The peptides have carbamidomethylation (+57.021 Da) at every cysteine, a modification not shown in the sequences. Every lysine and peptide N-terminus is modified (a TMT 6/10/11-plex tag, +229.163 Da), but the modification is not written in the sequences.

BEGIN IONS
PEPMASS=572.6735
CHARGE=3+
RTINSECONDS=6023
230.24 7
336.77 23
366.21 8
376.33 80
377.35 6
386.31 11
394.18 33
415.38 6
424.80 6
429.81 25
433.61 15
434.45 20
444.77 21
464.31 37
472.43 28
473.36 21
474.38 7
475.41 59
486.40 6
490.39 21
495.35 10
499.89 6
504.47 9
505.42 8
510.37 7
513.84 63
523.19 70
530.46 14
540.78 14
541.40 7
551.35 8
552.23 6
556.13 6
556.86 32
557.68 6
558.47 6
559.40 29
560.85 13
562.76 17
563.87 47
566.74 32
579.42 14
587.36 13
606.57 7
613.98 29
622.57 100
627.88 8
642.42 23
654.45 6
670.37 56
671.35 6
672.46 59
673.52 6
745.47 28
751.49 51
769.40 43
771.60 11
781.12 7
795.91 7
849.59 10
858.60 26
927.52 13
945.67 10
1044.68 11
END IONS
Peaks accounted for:
336.77 y5^2
376.33 y1
386.31 y6^2
415.38 y2-H2O
429.81 y7^2 or b6^2
464.31 b7-H2O^2
472.43 y3-H2O
486.40 y8^2
490.39 y3
513.84 b8-H2O^2
523.19 b8^2
530.46 b3
559.40 y4
566.74 precursor-H2O^3
579.42 b9^2
613.98 b10^2
642.42 b11^2
654.45 y5-H2O
672.46 y5
673.52 y5 13C
745.47 b5
771.60 y6
858.60 y7 or b6
927.52 b7-H2O
945.67 b7
1044.68 b8
Match: NSVSQISVLS[Dehydrated]GGK - 90%
Elemental formula: C69[13C]8H132N18[15N]2O23; Precursor mass error: +0.2 ppm; Source protein: Actin-related protein 2/3 complex subunit 1B (ARPC1B, O15143); Position in protein: 327-339; Taxon: Homo sapiens; Neutral mass: 1714.999 Da; Stretches of unproven order: N1-V3, S4-Q5, I6-S7

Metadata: The sample was sourced from Homo sapiens. Recorded for this sample: run type: fraction series; strain: Jurkat; material: cells; health: T-cell acute lymphoblastic leukemia cell line; time: 4 hours; tmt channels: vehicle (DMSO) x3, ALV1 1 µM, ALV2 1 µM; fraction: 20. The enzyme used for digestion was trypsin. Fragmentation was carried out by CID, with Orbitrap Fusion Lumos as the instrument. The fragment scans are low resolution (about ±0.5 m/z).